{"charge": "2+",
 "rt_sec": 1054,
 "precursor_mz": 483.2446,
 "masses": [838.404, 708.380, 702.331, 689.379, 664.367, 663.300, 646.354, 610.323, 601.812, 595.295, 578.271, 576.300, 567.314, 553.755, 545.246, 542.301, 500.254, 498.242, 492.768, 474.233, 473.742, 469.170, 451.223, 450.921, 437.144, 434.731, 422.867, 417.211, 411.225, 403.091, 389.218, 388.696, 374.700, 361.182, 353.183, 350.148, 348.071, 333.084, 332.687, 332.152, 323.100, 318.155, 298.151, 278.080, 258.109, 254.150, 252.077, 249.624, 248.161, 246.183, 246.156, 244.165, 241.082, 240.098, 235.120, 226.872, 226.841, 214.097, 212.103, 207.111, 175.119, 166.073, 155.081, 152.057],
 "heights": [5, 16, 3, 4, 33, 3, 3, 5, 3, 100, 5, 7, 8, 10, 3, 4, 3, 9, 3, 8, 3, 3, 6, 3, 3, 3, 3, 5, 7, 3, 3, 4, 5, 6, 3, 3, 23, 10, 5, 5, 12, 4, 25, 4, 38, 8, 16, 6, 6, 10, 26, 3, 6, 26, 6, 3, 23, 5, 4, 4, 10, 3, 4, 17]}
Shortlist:
#1 EQIPHDAR, probability 0.99
Modifications: none; Calculated monoisotopic mass: 964.4726 Da; Taxon: Escherichia coli; Neutral mass: 964.475 Da
Annotated peaks:
* 175.119 = y1
* 235.120 = int(PH)
* 240.098 = b2-H2O
* 241.082 = b2-NH3
* 246.156 = y2
* 249.624 = y4^2+
* 258.109 = b2
* 298.151 = y5^2+
* 350.148 = int(PHD)
* 353.183 = b3-H2O
* 361.182 = y3
* 451.223 = b4-NH3
* 474.233 = parent-H2O^2+
* 498.242 = y4
* 578.271 = y5-NH3
* 595.295 = y5
* 708.380 = y6

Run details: Sample source (organism): Escherichia coli. Sample details: material: cells. For digestion, trypsin was used. Spectra were acquired by HCD fragmentation.